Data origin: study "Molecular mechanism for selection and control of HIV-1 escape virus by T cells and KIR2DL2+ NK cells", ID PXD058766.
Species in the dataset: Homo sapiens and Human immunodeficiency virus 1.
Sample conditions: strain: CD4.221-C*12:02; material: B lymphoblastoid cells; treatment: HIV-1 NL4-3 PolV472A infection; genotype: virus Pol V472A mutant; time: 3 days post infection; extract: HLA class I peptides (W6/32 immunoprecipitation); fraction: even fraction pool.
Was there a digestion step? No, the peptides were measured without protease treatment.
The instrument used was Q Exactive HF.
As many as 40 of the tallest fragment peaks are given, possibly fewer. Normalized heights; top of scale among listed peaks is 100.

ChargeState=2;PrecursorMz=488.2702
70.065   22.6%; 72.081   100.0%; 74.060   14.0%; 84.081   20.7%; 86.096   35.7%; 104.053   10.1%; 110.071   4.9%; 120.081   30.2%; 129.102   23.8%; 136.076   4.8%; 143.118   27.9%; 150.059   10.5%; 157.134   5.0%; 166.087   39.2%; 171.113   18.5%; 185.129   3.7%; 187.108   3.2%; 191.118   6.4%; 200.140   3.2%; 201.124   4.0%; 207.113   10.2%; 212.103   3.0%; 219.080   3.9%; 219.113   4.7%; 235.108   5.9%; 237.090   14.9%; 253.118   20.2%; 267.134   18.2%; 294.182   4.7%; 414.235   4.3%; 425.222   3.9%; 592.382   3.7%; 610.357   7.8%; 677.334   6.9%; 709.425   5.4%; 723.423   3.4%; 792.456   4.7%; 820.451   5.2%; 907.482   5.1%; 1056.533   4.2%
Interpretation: VAKPPVMSF
Probability: 0.99
Competing matches: none
Modified residues: none
Theoretical neutral mass: 974.5259 Da
Error: -0.1 ppm
Share of listed intensity explained: 61%
Bonds covered: 5 of 8
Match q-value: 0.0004
Protein match: Zinc finger protein 107 (ZNF107, Q9UII5)
Taxon: Homo sapiens
Precursor neutral mass: 974.526 Da
Explained peaks:
72.081 → V immonium
166.087 → y1+
120.081 → F immonium
143.118 → a2+
70.065 → P immonium
84.081 → K-NH3 immonium
253.118 → y2+
171.113 → b2+
104.053 → M immonium
677.334 → y6+
235.108 → y2-H2O+
294.182 → int PPV
425.222 → int PPVM
219.080 → int MS
592.382 → b6+
723.423 → b7+
200.140 → int AK